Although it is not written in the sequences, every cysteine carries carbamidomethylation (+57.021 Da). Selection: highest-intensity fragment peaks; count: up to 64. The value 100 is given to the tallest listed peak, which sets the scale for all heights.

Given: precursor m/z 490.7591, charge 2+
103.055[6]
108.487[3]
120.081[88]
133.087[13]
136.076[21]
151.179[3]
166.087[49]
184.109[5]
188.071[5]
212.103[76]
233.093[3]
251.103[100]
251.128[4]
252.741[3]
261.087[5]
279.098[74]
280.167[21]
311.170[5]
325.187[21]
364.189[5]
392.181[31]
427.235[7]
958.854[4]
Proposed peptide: DYIVPNLF
Estimated confidence: 0.85
Chemical formula: C48H69N9O13
Calculated mass: 979.5015 Da
Error: +2.2 ppm
Intensity explained: 87%
Bonds covered: 3 of 7
From protein: Inter-alpha-trypsin inhibitor heavy chain H3 (ITIH3, Q06033)
Location: 883-890
Protein's organism: Homo sapiens
Precursor neutral mass: 979.504 Da
Fragment assignments:
120.081 immonium F
136.076 immonium Y
166.087 y1
184.109 int. PN-CO
212.103 int. PN
251.103 a2
261.087 b2-H2O
279.098 b2
311.170 int. VPN
325.187 int. PNL
364.189 a3
392.181 b3

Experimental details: The sample was digested using trypsin. Instrument and fragmentation method: Q Exactive, HCD.